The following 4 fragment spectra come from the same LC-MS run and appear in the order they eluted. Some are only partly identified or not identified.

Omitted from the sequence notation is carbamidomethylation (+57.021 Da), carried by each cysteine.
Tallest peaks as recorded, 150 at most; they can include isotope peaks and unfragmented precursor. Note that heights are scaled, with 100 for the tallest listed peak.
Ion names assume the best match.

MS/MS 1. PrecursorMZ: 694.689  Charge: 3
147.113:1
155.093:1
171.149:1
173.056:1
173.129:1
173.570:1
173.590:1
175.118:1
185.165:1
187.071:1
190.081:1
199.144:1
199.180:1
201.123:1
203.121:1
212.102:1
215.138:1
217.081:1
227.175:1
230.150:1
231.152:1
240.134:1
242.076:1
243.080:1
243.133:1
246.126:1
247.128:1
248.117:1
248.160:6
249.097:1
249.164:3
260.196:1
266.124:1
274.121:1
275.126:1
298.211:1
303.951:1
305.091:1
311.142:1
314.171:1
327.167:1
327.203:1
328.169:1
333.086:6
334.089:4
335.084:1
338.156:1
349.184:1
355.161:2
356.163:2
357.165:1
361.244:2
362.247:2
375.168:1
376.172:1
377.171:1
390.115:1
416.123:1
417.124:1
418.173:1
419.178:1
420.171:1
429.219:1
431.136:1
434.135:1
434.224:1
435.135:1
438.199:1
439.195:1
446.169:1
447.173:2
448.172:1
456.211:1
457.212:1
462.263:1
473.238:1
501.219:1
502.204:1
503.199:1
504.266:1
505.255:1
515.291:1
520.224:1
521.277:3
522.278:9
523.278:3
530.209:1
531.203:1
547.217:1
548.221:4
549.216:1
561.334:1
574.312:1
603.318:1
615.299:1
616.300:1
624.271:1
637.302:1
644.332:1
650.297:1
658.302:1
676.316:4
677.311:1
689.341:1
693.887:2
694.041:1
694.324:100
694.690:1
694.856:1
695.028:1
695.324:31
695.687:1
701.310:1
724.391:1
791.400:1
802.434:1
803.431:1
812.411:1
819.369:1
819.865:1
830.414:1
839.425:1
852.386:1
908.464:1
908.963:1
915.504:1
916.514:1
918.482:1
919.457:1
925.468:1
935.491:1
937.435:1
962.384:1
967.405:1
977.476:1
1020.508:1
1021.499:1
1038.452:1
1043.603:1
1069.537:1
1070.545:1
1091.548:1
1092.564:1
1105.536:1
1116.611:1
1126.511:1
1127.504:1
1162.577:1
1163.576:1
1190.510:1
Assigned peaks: 147.113 -> y(1) +K, 574.312 -> y(6), 689.341 -> y(7) +D, 802.434 -> y(8) +I, 915.504 -> y(9) +I, 1043.603 -> y(10) +K, 908.464 -> y(18)(2+), 266.124 -> b(2) +HQ, 438.199 -> b(4) +AT, 248.117 -> b(5)(2+) +G, 624.271 -> b(6) +E, 852.386 -> b(8) +LD, 967.405 -> b(9) +D, 1038.452 -> b(10) +A, 839.425 -> b(16)(2+), 249.097 -> b(2)-NH3, 418.173 -> b(8)-NH3(2+), 830.414 -> b(16)-H2O(2+), 803.431 -> y(8) isotope, 908.963 -> y(18)(2+) isotope, 916.514 -> y(9) isotope
Best match: HQATGELDDAKIIDGLAGEK picked at isotope +1
How sure: 0.60
Runners-up: none found

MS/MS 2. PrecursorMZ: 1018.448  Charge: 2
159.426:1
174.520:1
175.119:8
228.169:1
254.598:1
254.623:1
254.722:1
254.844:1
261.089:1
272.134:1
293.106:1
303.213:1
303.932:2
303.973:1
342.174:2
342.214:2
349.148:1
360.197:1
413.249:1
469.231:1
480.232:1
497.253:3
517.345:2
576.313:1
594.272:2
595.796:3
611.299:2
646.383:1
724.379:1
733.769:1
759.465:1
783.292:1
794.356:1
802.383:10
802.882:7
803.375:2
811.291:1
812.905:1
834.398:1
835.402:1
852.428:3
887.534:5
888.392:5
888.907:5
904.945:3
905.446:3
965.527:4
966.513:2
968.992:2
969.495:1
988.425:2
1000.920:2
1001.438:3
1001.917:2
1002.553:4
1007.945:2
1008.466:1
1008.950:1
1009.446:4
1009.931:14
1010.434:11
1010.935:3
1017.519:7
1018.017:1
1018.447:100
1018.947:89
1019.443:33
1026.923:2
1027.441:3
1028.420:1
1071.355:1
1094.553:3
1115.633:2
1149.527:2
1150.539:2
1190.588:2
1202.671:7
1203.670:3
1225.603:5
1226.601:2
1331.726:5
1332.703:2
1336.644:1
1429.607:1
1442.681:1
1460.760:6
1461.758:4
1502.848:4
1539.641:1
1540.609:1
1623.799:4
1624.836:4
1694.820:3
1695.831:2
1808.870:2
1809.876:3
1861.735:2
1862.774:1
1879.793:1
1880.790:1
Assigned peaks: 175.119 -> y(1) +R, 360.197 -> y(3) +AN, 497.253 -> y(4) +H, 611.299 -> y(5) +N, 724.379 -> y(6) +L, 852.428 -> y(7) +Q, 965.527 -> y(8) +I, 1094.553 -> y(9) +E, 1225.603 -> y(10) +M, 888.392 -> y(15)(2+), 261.089 -> b(2) +ME, 811.291 -> b(7), 1071.355 -> b(9) +ME, 1539.641 -> b(13), 1861.735 -> b(16) +HAN, 272.134 -> y(2)-NH3, 480.232 -> y(4)-NH3, 594.272 -> y(5)-NH3, 1336.644 -> y(11)-H2O, 783.292 -> a(7), 1009.446 -> precursor-H2O(2+), 1009.931 -> precursor-NH3(2+), 1018.447 -> precursor(2+), 1010.434 -> precursor-NH3(2+) isotope, 1010.935 -> precursor-NH3(2+) 2nd isotope, 1018.947 -> precursor(2+) isotope, 1019.443 -> precursor(2+) 2nd isotope, 1226.601 -> y(10) isotope
Best match: MEGDLNEMEIQLNHANR with a sodium ion in place of a proton (+21.982 Da); the site is not settled
How sure: 0.90
Runners-up: none found

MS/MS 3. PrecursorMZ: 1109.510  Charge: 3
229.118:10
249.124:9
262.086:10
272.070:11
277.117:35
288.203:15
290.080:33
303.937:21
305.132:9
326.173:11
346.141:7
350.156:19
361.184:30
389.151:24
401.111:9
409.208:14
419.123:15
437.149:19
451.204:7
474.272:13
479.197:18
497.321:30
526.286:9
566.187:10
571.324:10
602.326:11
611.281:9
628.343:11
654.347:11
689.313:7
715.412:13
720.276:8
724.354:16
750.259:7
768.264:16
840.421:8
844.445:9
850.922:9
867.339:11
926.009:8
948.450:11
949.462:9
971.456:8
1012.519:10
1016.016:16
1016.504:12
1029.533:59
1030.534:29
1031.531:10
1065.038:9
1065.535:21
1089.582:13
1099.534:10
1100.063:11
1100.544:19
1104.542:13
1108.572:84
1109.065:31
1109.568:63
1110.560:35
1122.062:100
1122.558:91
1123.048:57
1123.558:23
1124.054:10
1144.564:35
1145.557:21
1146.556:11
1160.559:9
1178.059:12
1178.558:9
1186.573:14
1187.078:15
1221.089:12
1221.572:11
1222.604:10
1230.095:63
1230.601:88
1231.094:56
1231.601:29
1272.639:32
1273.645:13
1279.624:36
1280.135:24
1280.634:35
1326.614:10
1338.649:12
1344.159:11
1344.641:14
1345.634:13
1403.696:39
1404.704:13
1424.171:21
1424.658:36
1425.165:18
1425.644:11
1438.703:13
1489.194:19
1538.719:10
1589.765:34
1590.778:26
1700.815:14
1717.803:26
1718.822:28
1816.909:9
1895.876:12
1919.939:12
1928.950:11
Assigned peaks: 361.184 -> y(3) +ADR, 474.272 -> y(4) +I, 602.326 -> y(5) +Q, 715.412 -> y(6) +L, 844.445 -> y(7) +E, 1029.533 -> y(9) +GQ, 1144.564 -> y(10) +D, 1272.639 -> y(11) +K, 1403.696 -> y(12) +M, 1589.765 -> y(13) +W, 1717.803 -> y(14) +Q, 1816.909 -> y(15) +V, 1016.016 -> y(17)(2+) +IT, 1122.062 -> y(19)(2+) +PD, 1186.573 -> y(20)(2+) +E, 1230.095 -> y(21)(2+) +S, 1279.624 -> y(22)(2+) +V, 1344.159 -> y(23)(2+) +E, 1424.171 -> y(24)(2+) +C, 350.156 -> b(3) +AMF, 479.197 -> b(4) +E, 768.264 -> b(6) +CE, 867.339 -> b(7) +V, 1012.519 -> y(9)-NH3, 1700.815 -> y(14)-NH3, 850.922 -> y(14)-NH3(2+), 1065.038 -> y(18)-NH3(2+), 1178.059 -> y(20)-NH3(2+), 1221.089 -> y(21)-H2O(2+), 1221.572 -> y(21)-NH3(2+), 750.259 -> b(6)-H2O, 451.204 -> a(4), 229.118 -> int(EV), 249.124 -> int(FE-CO), 262.086 -> int(EC-CO), 272.070 -> int(EC-H2O), 277.117 -> int(FE), 290.080 -> int(EC), 326.173 -> int(PDI), 389.151 -> int(CEV), 401.111 -> int(ECE-H2O), 419.123 -> int(ECE), 437.149 -> int(FEC), 526.286 -> int(PDITV), 654.347 -> int(PDITVQ), 1030.534 -> y(9) isotope, 1031.531 -> y(9) 2nd isotope, 1065.535 -> y(18)-NH3(2+) isotope, 1122.558 -> y(19)(2+) isotope, 1178.558 -> y(20)-NH3(2+) isotope, 1187.078 -> y(20)(2+) isotope, 1230.601 -> y(21)(2+) isotope, 1231.094 -> y(21)(2+) 2nd isotope, 1231.601 -> y(21)(2+) 3rd isotope, 1273.645 -> y(11) isotope, 1280.135 -> y(22)(2+) isotope, 1280.634 -> y(22)(2+) 2nd isotope, 1404.704 -> y(12) isotope, 1590.778 -> y(13) isotope
Best match: AMFECEVSEPDITVQWMKDGQELQIADR picked at isotope +1
How sure: 0.99
Runners-up: none found
Calculated monoisotopic mass: 3324.5101 Da
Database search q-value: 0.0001
Order taken from the database: A1-F3, P10-D11, I12-T13, G20-Q21, A26-R28

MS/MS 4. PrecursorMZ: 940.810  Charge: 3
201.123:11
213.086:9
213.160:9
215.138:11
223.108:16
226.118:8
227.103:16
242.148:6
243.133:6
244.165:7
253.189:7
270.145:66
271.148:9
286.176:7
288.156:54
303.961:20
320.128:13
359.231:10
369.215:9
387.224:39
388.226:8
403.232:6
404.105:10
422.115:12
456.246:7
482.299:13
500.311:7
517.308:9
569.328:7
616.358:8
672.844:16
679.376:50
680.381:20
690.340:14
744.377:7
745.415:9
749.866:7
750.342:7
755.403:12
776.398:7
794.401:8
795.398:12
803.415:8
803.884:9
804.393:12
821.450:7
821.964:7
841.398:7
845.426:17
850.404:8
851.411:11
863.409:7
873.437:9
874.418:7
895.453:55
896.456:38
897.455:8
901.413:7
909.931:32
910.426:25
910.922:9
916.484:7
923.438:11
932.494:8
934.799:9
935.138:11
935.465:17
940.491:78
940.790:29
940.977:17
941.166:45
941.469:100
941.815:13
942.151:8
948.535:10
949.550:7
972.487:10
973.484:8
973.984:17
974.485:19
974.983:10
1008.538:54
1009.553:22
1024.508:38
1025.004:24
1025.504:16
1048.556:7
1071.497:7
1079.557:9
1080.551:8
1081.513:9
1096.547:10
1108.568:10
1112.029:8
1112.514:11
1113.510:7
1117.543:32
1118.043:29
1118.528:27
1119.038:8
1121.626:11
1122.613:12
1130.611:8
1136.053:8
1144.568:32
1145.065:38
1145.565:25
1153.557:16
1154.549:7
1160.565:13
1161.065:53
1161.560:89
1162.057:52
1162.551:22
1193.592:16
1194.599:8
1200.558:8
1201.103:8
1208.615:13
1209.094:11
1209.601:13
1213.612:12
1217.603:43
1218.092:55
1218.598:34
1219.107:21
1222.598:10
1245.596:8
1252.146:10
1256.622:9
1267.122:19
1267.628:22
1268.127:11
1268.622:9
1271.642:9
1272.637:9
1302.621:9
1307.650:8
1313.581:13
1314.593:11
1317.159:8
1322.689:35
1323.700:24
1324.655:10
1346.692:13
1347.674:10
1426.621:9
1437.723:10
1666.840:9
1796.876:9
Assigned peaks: 403.232 -> y(3) +VER, 679.376 -> y(5) +YL, 794.401 -> y(6) +D, 895.453 -> y(7) +T, 1008.538 -> y(8) +I, 1121.626 -> y(9) +I, 1322.689 -> y(12) +GGS, 1437.723 -> y(13) +D, 909.931 -> y(16)(2+) +PD(na)F, 973.984 -> y(17)(2+) +K, 1024.508 -> y(18)(2+) +T, 1117.543 -> y(19)(2+) +W, 1161.065 -> y(20)(2+) +S, 1217.603 -> y(21)(2+) +L, 1267.122 -> y(22)(2+) +V, 288.156 -> b(3) +TSV, 387.224 -> b(4) +V, 500.311 -> b(5) +L, 749.866 -> b(13)(2+), 850.404 -> b(16)(2+) +GGS, 776.398 -> y(6)-H2O, 901.413 -> y(16)-NH3(2+), 1208.615 -> y(21)-H2O(2+), 1209.094 -> y(21)-NH3(2+), 1307.650 -> y(23)-H2O(2+), 270.145 -> b(3)-H2O, 369.215 -> b(4)-H2O, 482.299 -> b(5)-H2O, 569.328 -> b(6)-H2O, 755.403 -> b(7)-H2O, 841.398 -> b(16)-H2O(2+), 1201.103 -> b(22)-NH3(2+), 359.231 -> a(4), 934.799 -> precursor-H2O(3+), 201.123 -> int(LS), 213.160 -> int(VL), 215.138 -> int(IT), 286.176 -> int(SVV), 271.148 -> b(3)-H2O isotope, 388.226 -> b(4) isotope, 680.381 -> y(5) isotope, 896.456 -> y(7) isotope, 897.455 -> y(7) 2nd isotope, 910.426 -> y(16)(2+) isotope, 910.922 -> y(16)(2+) 2nd isotope, 935.138 -> precursor-H2O(3+) isotope, 935.465 -> precursor-H2O(3+) 2nd isotope, 974.485 -> y(17)(2+) isotope, 974.983 -> y(17)(2+) 2nd isotope, 1025.004 -> y(18)(2+) isotope, 1025.504 -> y(18)(2+) 2nd isotope, 1118.043 -> y(19)(2+) isotope, 1161.560 -> y(20)(2+) isotope, 1162.057 -> y(20)(2+) 2nd isotope, 1162.551 -> y(20)(2+) 3rd isotope, 1209.601 -> y(21)-NH3(2+) isotope, 1267.628 -> y(22)(2+) isotope, 1268.127 -> y(22)(2+) 2nd isotope, 1268.622 -> y(22)(2+) 3rd isotope, 1323.700 -> y(12) isotope
Best match: TSVVLSWTKPDFDGGSIITDYLVER and a sodium ion in place of a proton (+21.982 Da), position not fixed by the fragments
How sure: 0.90
Runners-up: none found

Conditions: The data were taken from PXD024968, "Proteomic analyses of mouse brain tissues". Organism: Mus musculus. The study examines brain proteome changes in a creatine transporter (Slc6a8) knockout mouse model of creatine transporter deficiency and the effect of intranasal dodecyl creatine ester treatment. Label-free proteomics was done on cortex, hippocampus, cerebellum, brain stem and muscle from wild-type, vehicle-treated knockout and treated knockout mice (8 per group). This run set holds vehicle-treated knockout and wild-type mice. Digestion enzyme: trypsin. The instrument in this experiment was Q Exactive HF; ions were fragmented by HCD.